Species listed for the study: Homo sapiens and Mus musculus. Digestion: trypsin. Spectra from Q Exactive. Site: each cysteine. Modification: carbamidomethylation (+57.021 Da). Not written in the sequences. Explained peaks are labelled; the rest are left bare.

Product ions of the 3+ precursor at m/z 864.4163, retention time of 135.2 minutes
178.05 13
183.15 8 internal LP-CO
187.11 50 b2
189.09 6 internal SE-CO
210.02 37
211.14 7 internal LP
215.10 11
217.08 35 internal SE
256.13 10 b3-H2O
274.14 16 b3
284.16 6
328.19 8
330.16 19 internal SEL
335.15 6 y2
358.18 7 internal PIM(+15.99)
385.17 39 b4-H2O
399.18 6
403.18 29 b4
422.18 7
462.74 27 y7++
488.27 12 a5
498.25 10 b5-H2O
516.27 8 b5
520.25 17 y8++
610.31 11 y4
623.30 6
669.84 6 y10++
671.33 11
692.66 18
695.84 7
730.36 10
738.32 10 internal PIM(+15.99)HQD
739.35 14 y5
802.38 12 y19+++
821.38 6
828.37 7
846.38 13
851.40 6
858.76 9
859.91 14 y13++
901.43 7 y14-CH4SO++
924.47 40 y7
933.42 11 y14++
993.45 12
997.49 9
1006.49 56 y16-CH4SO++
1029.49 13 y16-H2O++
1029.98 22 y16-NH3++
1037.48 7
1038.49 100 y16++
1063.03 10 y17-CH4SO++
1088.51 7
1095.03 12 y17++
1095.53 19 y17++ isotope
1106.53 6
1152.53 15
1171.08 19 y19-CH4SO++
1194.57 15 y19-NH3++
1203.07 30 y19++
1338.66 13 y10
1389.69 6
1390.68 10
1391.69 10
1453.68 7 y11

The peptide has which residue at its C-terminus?
R, that is, arginine.

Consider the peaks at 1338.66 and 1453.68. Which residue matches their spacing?
The residue mass of aspartate (D) is 115.03, which matches the gap of 115.02.

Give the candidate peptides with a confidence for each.
SVSELPIM(+15.99)HQDWLN(+0.98)GKEFKCR, confident